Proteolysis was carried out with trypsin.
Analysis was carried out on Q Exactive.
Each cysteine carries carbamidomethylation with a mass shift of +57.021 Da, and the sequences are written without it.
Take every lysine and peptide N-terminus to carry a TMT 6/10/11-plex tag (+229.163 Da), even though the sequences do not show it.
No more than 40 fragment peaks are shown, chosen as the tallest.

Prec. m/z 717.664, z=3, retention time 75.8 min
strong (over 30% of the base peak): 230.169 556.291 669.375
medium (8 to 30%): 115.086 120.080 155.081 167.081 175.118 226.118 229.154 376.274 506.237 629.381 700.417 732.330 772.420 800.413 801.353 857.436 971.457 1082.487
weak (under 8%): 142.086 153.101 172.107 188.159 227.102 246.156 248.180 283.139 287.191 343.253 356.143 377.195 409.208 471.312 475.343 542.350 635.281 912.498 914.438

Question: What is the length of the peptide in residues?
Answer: Its length is 18 residues.

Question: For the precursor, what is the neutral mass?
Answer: 2149.970 Da, found by subtracting 1.00728 from the m/z and multiplying the difference by 3.

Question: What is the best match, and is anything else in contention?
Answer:
  GPGDLMGPQGLS(ph)PEEMAR: very strong

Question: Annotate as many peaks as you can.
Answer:
- b4, 556.291
- b5, 669.375
- tag ion, 230.169
- y9-98, 971.457
- y6, 732.330
- b7, 857.436
- b6, 800.413
- y1, 175.118
- internal-PG, 155.081
- y4, 506.237
- y7-98, 801.353
- internal-PQ, 226.118
- a6, 772.420
- y5, 635.281
- y8-98, 914.438
- b1, 287.191
- internal-GPQ, 283.139
- internal-PE, 227.102
- y3, 377.195
- internal-PEE, 356.143
- y2, 246.156

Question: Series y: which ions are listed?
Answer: y1, y2, y3, y4, y5 and y6.

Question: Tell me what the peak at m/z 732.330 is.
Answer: The annotation at m/z 732.330 is y6, which stands for the last 6 residues (PEEMAR), charge 1+.

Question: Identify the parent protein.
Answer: B-cell CLL/lymphoma 9-like protein (BCL9L, Q86UU0), residues 802 to 819.